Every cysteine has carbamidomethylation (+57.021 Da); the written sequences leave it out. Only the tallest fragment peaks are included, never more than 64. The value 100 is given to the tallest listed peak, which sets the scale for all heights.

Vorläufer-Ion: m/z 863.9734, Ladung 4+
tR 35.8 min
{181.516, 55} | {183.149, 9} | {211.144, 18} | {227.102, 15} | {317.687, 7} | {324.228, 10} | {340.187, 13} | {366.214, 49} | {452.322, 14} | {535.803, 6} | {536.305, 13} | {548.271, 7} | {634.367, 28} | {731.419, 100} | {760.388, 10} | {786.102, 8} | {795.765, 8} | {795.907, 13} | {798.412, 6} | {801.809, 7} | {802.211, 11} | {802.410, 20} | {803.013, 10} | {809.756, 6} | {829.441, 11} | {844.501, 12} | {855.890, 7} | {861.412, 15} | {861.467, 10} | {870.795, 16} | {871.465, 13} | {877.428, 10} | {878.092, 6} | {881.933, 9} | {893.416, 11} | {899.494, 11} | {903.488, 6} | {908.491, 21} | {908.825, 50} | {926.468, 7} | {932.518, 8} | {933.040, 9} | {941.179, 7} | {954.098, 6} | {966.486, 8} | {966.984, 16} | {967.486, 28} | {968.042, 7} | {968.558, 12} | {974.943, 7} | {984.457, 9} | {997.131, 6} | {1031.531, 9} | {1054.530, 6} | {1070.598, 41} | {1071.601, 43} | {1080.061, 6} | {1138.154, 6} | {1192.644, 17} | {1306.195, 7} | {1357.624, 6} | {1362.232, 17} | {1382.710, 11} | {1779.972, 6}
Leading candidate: AIYEALHQAGVEVHAGDAVKPLLPELPPPPAPR
Confidence in the match: strong
Modified residues: none
Chemical formula: C159H250N42O44
Precursor error: +0.8 ppm
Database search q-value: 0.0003
Protein: glutamate-5-semialdehyde dehydrogenase (CHLRE_03g146527v5, A0A2K3DVH9)
Location: 479-511
Precursor neutral mass: 3451.864 Da
Fragment assignments: 317.687 y6++, 324.228 int(PLL), 340.187 int(LPE), 366.214 y7++, 452.322 int(KPLL), 535.803 y10++, 548.271 b5, 634.367 y6, 731.419 y7, 798.412 b7, 844.501 y8, 926.468 b8, 966.486 b19++, 966.984 b19++ 13C, 967.486 b19++ 13C2, 1054.530 b10, 1070.598 y10, 1071.601 y10 13C

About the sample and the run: The biological source of the sample is Chlamydomonas reinhardtii. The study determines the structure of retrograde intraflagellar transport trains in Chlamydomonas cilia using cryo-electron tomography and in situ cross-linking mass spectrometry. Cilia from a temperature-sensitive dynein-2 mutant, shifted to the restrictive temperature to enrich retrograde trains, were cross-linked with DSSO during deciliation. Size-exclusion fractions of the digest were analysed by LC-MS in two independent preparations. Sample conditions: strain: CC-4422 (dhc1b-3, mt+); genotype: dhc1b-3 temperature-sensitive dynein-2 heavy chain mutant; material: cilia; treatment: 34 °C for 10 hours, in situ DSSO cross-linking; medium: Tris-acetate-phosphate (TAP); extract: DSSO cross-linked peptides, size exclusion chromatography fraction; fraction: SEC B2. The enzyme used for digestion was trypsin. Instrument used: Orbitrap Eclipse.